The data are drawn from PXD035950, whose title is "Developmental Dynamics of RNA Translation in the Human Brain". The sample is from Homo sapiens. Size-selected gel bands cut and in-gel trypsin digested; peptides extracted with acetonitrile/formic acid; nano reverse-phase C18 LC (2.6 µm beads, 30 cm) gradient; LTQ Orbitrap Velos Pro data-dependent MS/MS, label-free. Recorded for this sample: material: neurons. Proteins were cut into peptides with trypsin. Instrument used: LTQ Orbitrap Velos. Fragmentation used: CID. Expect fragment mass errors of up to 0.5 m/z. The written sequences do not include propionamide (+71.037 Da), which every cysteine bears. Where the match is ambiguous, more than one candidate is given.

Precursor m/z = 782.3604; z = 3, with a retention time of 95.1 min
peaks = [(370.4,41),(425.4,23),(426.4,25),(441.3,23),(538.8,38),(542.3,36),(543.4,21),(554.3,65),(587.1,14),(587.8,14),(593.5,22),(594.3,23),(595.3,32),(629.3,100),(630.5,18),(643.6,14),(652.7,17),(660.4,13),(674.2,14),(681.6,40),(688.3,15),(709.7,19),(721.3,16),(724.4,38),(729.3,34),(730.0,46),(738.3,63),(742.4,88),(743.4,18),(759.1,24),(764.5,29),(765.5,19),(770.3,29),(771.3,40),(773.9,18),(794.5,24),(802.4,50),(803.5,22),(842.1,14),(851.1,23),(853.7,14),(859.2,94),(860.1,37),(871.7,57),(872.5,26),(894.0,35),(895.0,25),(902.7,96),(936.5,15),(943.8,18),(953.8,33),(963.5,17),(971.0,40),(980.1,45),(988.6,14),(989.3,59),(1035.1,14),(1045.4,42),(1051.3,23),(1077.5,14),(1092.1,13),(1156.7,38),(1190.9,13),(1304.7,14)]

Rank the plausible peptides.
1. M[+15.9949]HDYDGNNLLDGLELSTAITH (99%)

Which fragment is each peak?
y6 (629.3); b16²⁺ (902.7); b15²⁺ (859.2); y7 (742.4); b13²⁺ (738.3); y8 (871.7); b14²⁺ (802.4); b19²⁺ (1045.4); y3 (370.4); b12²⁺ (681.6); y11 (1156.7); b9²⁺ (538.8); y5 (542.3); b10²⁺ (595.3); y4 (441.3); b7²⁺ (425.4); y6 isotope (630.5); y7 isotope (743.4); b11²⁺ (652.7); b8 (963.5); b18²⁺ (988.6); b11 (1304.7)

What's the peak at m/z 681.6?
The signal at m/z 681.6 corresponds to b12²⁺, namely the first 12 residues (MHDYDGNNLLDG), charge 2+.

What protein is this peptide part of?
Multiple coagulation factor deficiency protein 2 (MCFD2, Q8NI22), residues 79 to 99.

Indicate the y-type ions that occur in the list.
y3, y4, y5, y6, y7, y8 and y11.

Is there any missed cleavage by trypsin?
It has none.